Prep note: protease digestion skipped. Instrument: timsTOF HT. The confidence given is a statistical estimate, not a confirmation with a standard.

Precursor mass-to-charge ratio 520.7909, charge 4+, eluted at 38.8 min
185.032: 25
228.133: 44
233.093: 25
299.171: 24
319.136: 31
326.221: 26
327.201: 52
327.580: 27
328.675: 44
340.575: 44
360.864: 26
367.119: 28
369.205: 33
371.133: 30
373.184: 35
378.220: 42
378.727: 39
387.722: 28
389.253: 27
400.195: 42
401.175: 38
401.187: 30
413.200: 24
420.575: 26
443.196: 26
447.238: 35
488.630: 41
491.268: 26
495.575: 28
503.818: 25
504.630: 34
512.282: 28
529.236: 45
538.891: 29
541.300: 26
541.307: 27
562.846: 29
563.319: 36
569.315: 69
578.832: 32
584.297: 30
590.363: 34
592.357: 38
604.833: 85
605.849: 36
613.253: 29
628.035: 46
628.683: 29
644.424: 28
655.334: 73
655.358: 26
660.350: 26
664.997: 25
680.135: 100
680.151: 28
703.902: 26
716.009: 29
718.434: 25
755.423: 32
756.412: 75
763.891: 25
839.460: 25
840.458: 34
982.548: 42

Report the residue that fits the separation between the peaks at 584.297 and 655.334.
The spacing of 71.037 matches alanine (A), whose residue mass is 71.037.

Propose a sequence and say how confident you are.
QAAFQKVVAGVAAALAHKYH (confidence 99%)

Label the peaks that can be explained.
447.24 [y3], 584.30 [y4], 655.33 [y5], 839.46 [y7], 491.27 [y9^2+], 569.32 [y11^2+], 604.83 [y12^2+], 703.90 [y14^2+], 401.19 [b4-NH3], 755.42 [b7-H2O], 756.41 [b7-NH3], 378.22 [b7-H2O^2+], 982.55 [b10-H2O], 299.17 [int. AGVA]

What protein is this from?
Beta-globin (Hbb-bs, A8DUK4), residues 128 to 147.